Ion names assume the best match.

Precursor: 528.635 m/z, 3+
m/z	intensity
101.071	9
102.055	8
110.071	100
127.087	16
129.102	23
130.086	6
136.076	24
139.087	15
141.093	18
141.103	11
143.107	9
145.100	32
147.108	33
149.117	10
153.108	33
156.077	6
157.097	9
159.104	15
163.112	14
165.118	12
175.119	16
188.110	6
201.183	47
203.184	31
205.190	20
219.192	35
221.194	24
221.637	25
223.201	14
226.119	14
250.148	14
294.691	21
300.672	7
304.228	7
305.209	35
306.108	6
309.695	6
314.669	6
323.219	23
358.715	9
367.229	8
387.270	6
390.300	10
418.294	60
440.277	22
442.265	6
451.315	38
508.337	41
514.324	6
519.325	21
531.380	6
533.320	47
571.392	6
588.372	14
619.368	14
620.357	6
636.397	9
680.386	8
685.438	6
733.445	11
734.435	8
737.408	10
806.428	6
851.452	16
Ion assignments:
ion	m/z
y1	451.315
y2	508.337
y3	636.397
y4	733.445
y4 2+	367.229
b1	418.294
b2	533.320
b3	680.386
b4	737.408
b5	851.452
y3-NH3	619.368
y4-NH3 2+	358.715
a1	390.300
immonium Q	101.071
intact tag	305.209
Likeliest peptide: (itraq8)-LDFGNPQGK(itraq8) - 0.99
Chemical formula: C57[13C]14H114N18[15N]2O20
Monoisotopic mass: 1582.8929 Da
Share of listed intensity explained: 28%
Backbone bonds with an ion: 8 of 8
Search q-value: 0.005
Precursor neutral mass: 1582.883 Da

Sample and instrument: organism=Capra hircus. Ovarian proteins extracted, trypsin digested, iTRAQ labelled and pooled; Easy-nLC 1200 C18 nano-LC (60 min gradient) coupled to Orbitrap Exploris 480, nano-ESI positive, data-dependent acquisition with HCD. The protease used was trypsin.